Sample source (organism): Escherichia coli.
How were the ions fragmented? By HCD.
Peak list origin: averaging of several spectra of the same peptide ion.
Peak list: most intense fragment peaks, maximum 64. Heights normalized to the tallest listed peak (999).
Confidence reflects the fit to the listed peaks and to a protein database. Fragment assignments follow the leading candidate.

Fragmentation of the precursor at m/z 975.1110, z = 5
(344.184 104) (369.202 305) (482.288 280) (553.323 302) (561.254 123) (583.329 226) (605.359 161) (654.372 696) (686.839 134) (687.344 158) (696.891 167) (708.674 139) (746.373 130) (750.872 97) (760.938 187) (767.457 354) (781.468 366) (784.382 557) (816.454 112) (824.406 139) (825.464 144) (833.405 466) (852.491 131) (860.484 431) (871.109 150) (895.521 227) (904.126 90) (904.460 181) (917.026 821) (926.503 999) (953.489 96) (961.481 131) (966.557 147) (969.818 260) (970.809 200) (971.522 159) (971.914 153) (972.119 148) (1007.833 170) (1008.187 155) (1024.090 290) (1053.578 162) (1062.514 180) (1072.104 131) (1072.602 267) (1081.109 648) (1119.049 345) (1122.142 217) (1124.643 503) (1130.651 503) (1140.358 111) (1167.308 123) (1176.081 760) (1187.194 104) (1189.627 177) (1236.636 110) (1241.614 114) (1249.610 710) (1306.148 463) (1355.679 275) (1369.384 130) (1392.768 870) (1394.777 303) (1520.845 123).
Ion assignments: y3 +GHR 369.20, y4 +I 482.29, y5 +A 553.32, y6 +T 654.37, y7 +L 767.46, y8 +Q 895.52, y9 +A 966.56, y10 +S 1053.58, y13 +PEL 1392.77, y13^2 696.89, y14 +K 1520.85, y14^2 760.94, y16^2 +AQ 860.48, y17^2 +L 917.03, y19^2 +TI 1024.09, y20^2 +N 1081.11, y21^2 +V 1130.65, y22^2 +I 1187.19, y34^3 1167.31, b4 561.25, b12^2 686.84, b14^2 +GA 750.87, b21^2 1062.51, b21^3 708.67, b22^2 +L 1119.05, b22^3 746.37, b26^3 904.46, y15-NH3^2 816.45, y20-H2O^2 1072.10, y20-NH3^2 1072.60, y21-NH3^2 1122.14, parent-H2O^5 971.52, b12^2 iso1 687.34
Peptide candidates:
  WKMDGNKQEAALGAGAAHSEALN[+0.9840]FIVNTILAQKPELSAQLTAIGHR | 60%
  WKMDGNKQEAALGAGAAHSEALNFIVN[+0.9840]TILAQKPELSAQLTAIGHR | 30%
Positional isomers that this scan does not fully resolve.
Protein's organism: Escherichia coli